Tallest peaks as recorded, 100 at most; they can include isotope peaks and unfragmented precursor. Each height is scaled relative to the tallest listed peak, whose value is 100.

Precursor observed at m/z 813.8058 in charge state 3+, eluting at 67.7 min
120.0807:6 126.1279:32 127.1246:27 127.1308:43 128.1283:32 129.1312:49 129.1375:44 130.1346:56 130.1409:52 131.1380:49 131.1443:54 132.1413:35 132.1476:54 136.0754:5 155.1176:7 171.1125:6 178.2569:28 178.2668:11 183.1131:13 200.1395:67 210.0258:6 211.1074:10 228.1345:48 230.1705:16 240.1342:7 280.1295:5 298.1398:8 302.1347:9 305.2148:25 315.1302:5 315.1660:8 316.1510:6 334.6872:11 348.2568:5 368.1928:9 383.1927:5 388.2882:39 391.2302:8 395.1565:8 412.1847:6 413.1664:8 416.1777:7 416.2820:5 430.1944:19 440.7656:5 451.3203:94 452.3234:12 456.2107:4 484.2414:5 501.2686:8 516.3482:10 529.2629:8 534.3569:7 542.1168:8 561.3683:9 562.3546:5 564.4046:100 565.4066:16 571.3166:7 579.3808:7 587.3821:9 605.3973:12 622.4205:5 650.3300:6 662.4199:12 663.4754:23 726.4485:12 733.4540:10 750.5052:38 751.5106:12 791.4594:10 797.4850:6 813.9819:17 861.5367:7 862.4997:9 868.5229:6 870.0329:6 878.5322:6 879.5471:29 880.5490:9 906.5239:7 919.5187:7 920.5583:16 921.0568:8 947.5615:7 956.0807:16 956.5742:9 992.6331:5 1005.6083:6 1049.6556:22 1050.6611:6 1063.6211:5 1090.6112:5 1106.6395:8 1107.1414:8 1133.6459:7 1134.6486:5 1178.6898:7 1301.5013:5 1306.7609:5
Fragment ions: reporter (126.1279); reporter (127.1246); reporter (127.1308); reporter (128.1283); reporter (129.1312); reporter (129.1375); reporter (130.1346); reporter (130.1409); reporter (131.1380); reporter (131.1443); reporter (132.1413); reporter (132.1476); internal VA (171.1125); a2 (200.1395); b2-NH3 (211.1074); b2 (228.1345); b3-NH3 (298.1398); internal SDV (302.1347); cleaved tag (305.2148); internal QEG (315.1302); b3 (315.1660); internal LSD (316.1510); b4-H2O (412.1847); b4-NH3 (413.1664); b4 (430.1944); y1 (451.3203); y1 isotope (452.3234); a5 (501.2686); internal TK[TMTpro]-H2O (516.3482); b5 (529.2629); internal TK[TMTpro] (534.3569); internal K[TMTpro]Q (561.3683); y2 (564.4046); y2 isotope (565.4066); internal ATK[TMTpro]-H2O (587.3821); internal ATK[TMTpro] (605.3973); internal TK[TMTpro]Q (662.4199); y3 (663.4754); internal ATK[TMTpro]Q (733.4540); y4 (750.5052); y4 isotope (751.5106); internal TK[TMTpro]QE (791.4594); y5-H2O (861.5367); y10++ (870.0329); y5 (879.5471); y5 isotope (880.5490); y11++ (920.5583); y11++ isotope (921.0568); y12-NH3++ (947.5615); y12++ (956.0807); y12++ isotope (956.5742); y6 (992.6331); y13++ (1005.6083); y7 (1049.6556); y7 isotope (1050.6611); y15++ (1106.6395); y15++ isotope (1107.1414); b8 (1133.6459); b8 isotope (1134.6486); y8 (1178.6898); y9 (1306.7609)
Peptide: NLSDVATK[TMTpro]QEGLESVLK[TMTpro]
Match probability: 99%
Mods: a TMTpro tag on K8 and a TMTpro tag on K17; Mass error: +3.2 ppm; Cleavages seen: 15 of 16; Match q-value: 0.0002; Protein's organism: Mus musculus; Measured neutral mass: 2438.396 Da; Stretches of unproven order: N1-L2

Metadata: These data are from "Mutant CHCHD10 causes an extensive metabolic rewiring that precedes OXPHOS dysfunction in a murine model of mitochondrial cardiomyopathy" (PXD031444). The sample was prepared from Mus musculus. The proteins had been digested by trypsin. MS2 spectra: HCD, acquired on Orbitrap Fusion Lumos.